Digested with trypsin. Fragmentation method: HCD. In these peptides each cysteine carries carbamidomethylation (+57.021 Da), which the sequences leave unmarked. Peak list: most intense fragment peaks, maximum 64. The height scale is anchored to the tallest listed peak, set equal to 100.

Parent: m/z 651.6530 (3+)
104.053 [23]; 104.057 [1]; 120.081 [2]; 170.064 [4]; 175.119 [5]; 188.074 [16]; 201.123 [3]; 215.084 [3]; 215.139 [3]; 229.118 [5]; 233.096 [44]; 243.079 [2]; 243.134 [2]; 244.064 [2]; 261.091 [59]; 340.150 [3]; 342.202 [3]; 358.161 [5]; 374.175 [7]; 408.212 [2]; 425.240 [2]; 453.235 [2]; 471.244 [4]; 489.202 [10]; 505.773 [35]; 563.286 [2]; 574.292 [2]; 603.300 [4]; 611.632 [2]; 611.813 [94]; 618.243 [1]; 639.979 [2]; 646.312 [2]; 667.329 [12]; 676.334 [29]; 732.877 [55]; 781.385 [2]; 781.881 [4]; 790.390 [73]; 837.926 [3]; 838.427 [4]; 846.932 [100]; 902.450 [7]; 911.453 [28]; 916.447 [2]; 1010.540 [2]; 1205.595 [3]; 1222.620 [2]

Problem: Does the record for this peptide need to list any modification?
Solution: Negative.

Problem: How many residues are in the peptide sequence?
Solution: The peptide is 17 residues long.

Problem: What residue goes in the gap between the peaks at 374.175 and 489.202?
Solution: The match is aspartate (D): gap 115.027, residue mass 115.027.

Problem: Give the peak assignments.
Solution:
| m/z | ion |
|---|---|
| 104.05 | imm(M) |
| 175.12 | y(1) |
| 201.12 | internal LD-CO |
| 215.14 | internal TL |
| 229.12 | internal LD |
| 233.10 | a(2) |
| 243.08 | b(2)-H2O |
| 243.13 | internal EL |
| 261.09 | b(2) |
| 340.15 | internal ELD-H2O |
| 342.20 | internal LDL |
| 358.16 | internal ELD |
| 374.18 | b(3) |
| 471.24 | internal ELDL |
| 489.20 | b(4) |
| 505.77 | y(9)^2+ |
| 563.29 | y(10)^2+ |
| 603.30 | y(11)-NH3^2+ |
| 611.81 | y(11)^2+ |
| 667.33 | y(12)-H2O^2+ |
| 676.33 | y(12)^2+ |
| 732.88 | y(13)^2+ |
| 781.39 | y(14)-H2O^2+ |
| 781.88 | y(14)-NH3^2+ |
| 790.39 | y(14)^2+ |
| 837.93 | y(15)-H2O^2+ |
| 838.43 | y(15)-NH3^2+ |
| 846.93 | y(15)^2+ |
| 902.45 | y(16)-H2O^2+ |
| 911.45 | y(16)^2+ |
| 1010.54 | y(9) |
| 1205.60 | y(11)-NH3 |
| 1222.62 | y(11) |

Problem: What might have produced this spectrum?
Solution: MELDLEPDTSYGGTLRR
Est. probability: 99%
Close rivals: -

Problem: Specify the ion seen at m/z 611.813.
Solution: The peak at m/z 611.813 is assigned to y(11)^2+, which represents the last 11 residues (PDTSYGGTLRR), charge 2+.

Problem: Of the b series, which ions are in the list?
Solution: b2, b3 and b4.